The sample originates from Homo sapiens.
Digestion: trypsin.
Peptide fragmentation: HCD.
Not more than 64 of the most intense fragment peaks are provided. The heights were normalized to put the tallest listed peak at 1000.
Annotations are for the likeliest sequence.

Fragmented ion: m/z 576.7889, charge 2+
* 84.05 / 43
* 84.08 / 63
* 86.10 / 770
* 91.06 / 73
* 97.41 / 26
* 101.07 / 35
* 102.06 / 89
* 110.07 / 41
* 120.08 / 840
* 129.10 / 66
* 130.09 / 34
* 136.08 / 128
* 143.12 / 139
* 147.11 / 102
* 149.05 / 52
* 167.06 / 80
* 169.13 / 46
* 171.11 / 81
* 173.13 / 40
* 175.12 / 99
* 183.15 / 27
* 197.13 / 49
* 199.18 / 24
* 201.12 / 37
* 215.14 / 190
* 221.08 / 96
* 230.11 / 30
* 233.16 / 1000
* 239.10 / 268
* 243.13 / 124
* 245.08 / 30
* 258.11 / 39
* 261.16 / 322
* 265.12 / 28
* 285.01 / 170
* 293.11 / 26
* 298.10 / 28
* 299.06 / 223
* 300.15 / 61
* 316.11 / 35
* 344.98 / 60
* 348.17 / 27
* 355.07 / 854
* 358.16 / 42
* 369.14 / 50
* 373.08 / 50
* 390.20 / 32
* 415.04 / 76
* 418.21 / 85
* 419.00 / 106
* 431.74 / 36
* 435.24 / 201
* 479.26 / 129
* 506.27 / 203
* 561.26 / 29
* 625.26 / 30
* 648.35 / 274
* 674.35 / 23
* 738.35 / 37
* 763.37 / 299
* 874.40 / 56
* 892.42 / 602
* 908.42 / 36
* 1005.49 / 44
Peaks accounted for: y1 (175.12); y3 (435.24); y4 (506.27); y6 (648.35); y7 (763.37); y8 (892.42); b2 (261.16); b3 (390.20); y3-NH3 (418.21); y8-H2O (874.40); a2 (233.16); int. LE-CO (215.14); int. LE (243.13); int. ED (245.08); int. DAA (258.11); int. EDA-H2O (298.10); int. EDA (316.11); int. LED (358.16); E-H2O immonium (84.05); L/I immonium (86.10); E immonium (102.06); F immonium (120.08); Y immonium (136.08)
Sequence: FLEDAAAPYR, probability 99%
Mods: none
Calculated monoisotopic mass: 1151.5611 Da
Mass error: +1.8 ppm
Cleavages seen: 6 of 9
Neutral mass: 1151.563 Da
Residues the ladder does not order: F1-L2, P8-Y9